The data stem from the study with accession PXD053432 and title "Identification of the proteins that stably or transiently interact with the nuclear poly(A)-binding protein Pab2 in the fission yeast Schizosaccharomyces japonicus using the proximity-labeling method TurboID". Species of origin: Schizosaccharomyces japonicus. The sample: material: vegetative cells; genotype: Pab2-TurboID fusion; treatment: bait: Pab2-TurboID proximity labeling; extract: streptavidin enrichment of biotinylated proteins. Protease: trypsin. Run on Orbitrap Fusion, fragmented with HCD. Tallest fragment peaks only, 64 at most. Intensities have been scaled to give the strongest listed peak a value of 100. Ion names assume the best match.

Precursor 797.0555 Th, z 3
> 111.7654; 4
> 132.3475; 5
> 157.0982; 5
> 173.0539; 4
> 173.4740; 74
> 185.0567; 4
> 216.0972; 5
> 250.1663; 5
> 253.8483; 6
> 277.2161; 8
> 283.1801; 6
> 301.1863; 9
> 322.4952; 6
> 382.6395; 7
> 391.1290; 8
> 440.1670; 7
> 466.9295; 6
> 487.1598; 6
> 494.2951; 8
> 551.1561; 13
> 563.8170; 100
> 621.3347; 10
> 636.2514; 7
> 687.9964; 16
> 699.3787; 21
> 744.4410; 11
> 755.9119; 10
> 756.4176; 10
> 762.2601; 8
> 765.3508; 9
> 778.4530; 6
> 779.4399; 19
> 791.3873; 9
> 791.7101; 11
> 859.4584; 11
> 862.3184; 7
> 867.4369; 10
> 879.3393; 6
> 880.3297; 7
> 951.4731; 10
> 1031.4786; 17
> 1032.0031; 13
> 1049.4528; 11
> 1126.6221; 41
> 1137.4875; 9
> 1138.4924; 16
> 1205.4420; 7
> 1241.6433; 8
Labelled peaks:
y4	494.2951
y6 +HL	744.4410
y7 +D	859.4584
y10 +PGL	1126.6221
y10++	563.8170
y11 +D	1241.6433
y11++	621.3347
y13++ +GV	699.3787
y14++ +I	755.9119
b3 +AGS	216.0972
b6 +IC[+57.0215]M[+15.9949]	636.2514
b8 +NE	879.3393
b10 +IG	1049.4528
b8-NH3	862.3184
parent-NH3+++	791.3873
int(GV)	157.0982
int(M[+15.9949]NE)	391.1290
int(C[+57.0215]M[+15.9949]NE)	551.1561
y14++ M+1	756.4176
Leading candidate: AGSIC[+57.0215]M[+15.9949]NEIGVDPGLDHLYAIK (90%)
Mods: carbamidomethylation on C5 and oxidation on M6
Monoisotopic mass: 2388.1454 Da
Backbone bonds with an ion: 10 of 21
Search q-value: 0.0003
Source protein: Saccharopine dehydrogenase [NADP(+), L-glutamate-forming] (lys9, B6JXD3)
Species: Schizosaccharomyces japonicus
Order taken from the database: A1-S3, I4-M6, N7-E8, P13-L15, H17-L18, Y19-K22